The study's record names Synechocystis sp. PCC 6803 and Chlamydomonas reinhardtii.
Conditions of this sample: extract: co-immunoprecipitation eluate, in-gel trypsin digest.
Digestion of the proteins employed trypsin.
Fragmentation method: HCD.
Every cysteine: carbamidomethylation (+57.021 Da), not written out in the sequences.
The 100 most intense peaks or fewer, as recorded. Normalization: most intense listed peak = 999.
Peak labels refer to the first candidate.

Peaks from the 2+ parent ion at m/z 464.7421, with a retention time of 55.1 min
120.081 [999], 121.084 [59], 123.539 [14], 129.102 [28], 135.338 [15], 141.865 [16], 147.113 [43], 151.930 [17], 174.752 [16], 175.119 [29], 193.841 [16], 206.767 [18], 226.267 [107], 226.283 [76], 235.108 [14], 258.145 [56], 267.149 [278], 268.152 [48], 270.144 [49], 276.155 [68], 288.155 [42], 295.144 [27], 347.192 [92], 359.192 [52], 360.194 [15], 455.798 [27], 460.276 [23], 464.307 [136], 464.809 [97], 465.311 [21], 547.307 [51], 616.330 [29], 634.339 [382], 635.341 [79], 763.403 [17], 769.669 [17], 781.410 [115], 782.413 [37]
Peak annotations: 147.113 is y1 | 276.155 is y2 | 347.192 is y3 | 460.276 is y4 | 547.307 is y5 | 634.339 is y6 | 781.410 is y7 | 295.144 is b2 | 129.102 is y1-H2O | 258.145 is y2-H2O | 616.330 is y6-H2O | 763.403 is y7-H2O | 267.149 is a2 | 235.108 is internal FS | 270.144 is internal SSL-H2O | 288.155 is internal SSL | 359.192 is internal SSLA | 120.081 is F immonium | 121.084 is F immonium+i | 268.152 is a2+i | 360.194 is internal SSLA+i | 635.341 is y6+i | 782.413 is y7+i
Rank 1: FFSSLAEK - 0.99
Chemical formula: C44H65N9O13 | Precursor mass error: -0.6 ppm | Bonds covered: 7 of 7 | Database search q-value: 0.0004 | Protein: Large ribosomal subunit protein uL15/eL18 domain-containing protein (CHLRE_02g115200v5, A8I2T0) | Protein positions: 127-134 | Species: Chlamydomonas reinhardtii